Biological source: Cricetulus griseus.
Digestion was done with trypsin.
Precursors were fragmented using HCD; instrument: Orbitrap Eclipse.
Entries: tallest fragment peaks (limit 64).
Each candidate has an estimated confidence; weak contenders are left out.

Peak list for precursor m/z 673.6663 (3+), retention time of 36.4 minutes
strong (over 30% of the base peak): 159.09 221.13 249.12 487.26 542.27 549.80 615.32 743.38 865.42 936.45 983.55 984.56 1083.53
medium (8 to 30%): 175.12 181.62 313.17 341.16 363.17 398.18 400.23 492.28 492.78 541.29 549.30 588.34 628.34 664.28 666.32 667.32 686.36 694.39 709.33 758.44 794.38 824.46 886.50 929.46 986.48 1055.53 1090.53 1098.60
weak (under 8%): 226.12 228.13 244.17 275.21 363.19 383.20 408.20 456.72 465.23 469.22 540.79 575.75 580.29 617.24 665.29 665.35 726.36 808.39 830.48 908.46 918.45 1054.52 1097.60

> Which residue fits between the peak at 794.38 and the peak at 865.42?
The spacing of 71.04 matches alanine (A), whose residue mass is 71.04.

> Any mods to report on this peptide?
None to report.

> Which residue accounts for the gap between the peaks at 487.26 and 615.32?
The residue matching the gap of 128.06 is glutamine (Q), residue mass 128.06.

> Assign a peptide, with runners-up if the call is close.
GAVETAHQAAPGWGAQSPGAR (near certain, 99%)

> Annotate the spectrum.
{"imm(W)": 159.09, "y1": 175.12, "APG internal": 226.12, "b3": 228.13, "PGW internal": 341.16, "y8-H2O++": 363.19, "y4-NH3": 383.20, "PGWG internal": 398.18, "y4": 400.23, "AHQA internal": 408.20, "y9-NH3++": 456.72, "y9++": 465.23, "PGWGA internal": 469.22, "y5": 487.26, "y11++": 542.27, "y6": 615.32, "b7": 666.32, "b14++": 667.32, "y7": 686.36, "y8-NH3": 726.36, "y8": 743.38, "b8": 794.38, "b9": 865.42, "a10": 908.46, "b10-H2O": 918.45, "y9": 929.46, "b10": 936.45, "y10": 986.48, "y11": 1083.53, "b12": 1090.53}

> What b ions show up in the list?
b3, b7, b8, b9, b10, b12 and b14.

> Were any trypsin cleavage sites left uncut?
No missed sites.

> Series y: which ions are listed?
y1, y4, y5, y6, y7, y8, y9, y10 and y11.